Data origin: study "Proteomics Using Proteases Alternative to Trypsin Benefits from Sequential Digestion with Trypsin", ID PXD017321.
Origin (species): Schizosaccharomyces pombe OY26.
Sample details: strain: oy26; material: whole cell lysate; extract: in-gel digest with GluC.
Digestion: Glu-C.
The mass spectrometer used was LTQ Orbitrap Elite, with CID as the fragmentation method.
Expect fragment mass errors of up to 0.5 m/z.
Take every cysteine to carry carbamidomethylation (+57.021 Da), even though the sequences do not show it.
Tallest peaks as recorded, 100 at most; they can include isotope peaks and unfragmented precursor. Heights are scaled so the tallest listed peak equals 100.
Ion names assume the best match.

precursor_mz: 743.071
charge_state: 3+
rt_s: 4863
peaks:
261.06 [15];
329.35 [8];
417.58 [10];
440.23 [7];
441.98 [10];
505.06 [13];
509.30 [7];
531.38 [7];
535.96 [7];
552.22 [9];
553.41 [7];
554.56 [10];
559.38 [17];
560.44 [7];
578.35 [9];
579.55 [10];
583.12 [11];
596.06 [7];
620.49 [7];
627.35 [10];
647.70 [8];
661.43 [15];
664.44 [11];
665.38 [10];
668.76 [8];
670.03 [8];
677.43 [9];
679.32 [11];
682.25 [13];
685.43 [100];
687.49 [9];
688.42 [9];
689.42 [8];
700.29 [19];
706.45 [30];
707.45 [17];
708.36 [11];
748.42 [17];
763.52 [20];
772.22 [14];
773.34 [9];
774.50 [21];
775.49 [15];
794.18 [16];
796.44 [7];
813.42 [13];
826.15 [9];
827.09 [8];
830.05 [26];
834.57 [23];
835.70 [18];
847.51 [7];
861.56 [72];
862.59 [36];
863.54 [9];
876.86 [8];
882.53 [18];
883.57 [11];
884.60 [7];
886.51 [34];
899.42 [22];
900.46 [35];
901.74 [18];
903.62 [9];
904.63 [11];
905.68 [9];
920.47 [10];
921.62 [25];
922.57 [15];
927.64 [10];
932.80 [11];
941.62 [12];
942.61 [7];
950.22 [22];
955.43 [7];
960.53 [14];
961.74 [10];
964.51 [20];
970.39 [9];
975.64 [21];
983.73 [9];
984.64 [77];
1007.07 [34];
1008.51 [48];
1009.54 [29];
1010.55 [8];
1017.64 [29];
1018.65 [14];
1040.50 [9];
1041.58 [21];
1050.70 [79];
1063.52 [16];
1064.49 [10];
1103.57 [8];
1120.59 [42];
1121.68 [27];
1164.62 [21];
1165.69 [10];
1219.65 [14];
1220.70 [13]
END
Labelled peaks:
261.06	y2
559.38	y5
706.45	y6
834.57	y7
921.62	y8
1008.51	y9
554.56	y10(2+)
1164.62	y11
583.12	y11(2+)
664.44	y12(2+)
772.22	y14(2+)
950.22	y17(2+)
685.43	b6
813.42	b7
900.46	b8
1063.52	b9
1120.59	b10
1219.65	b11
927.64	b17(2+)
1040.50	b19(2+)
440.23	b4-17
796.44	b7-17
882.53	b8-18
1103.57	b10-17
560.44	y5 13C
707.45	y6 13C
883.57	b8-18 13C
922.57	y8 13C
1009.54	y9 13C
1064.49	b9 13C
1121.68	b10 13C
1165.69	y11 13C
1220.70	b11 13C
Proposed peptide: KSIQLDQSYGVSSKFKGILE
Assignment confidence: 99%
Runners-up: n/a
Chemical formula: C100H163N25O32; Intensity explained: 39%; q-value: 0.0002; Neutral mass: 2226.191 Da